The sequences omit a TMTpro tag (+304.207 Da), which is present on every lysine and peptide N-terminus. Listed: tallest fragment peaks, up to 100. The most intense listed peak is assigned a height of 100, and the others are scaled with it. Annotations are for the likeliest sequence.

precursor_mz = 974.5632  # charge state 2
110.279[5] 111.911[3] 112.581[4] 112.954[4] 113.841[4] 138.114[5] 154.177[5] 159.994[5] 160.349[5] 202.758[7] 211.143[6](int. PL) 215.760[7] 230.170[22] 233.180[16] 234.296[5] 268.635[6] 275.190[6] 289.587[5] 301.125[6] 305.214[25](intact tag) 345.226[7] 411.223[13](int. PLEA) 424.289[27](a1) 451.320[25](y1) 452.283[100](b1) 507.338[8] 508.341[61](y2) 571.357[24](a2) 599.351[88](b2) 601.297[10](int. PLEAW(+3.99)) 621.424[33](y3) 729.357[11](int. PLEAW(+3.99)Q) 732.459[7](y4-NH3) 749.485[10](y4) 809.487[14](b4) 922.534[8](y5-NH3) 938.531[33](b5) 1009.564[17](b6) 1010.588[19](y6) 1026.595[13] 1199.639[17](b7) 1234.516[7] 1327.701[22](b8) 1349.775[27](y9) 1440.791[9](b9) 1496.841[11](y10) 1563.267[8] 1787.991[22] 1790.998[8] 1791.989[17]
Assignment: FFPLEAW(+3.99)QIGK [high, 90%]
Mods: oxidation to kynurenine on W7
Elemental formula: C82[13C]14H144N16[15N]4O22
Precursor mass error: +0.2 ppm
Intensity explained: 74%
Observed mass: 1947.112 Da

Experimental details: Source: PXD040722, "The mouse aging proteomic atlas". Species of origin: Mus musculus. Conditions of this sample: strain: C57BL/6J; genotype: wild type; mixed in run: ages 6, 15, 24 and 30 months. Proteins were cut into peptides with trypsin. Measured on Orbitrap Fusion Lumos.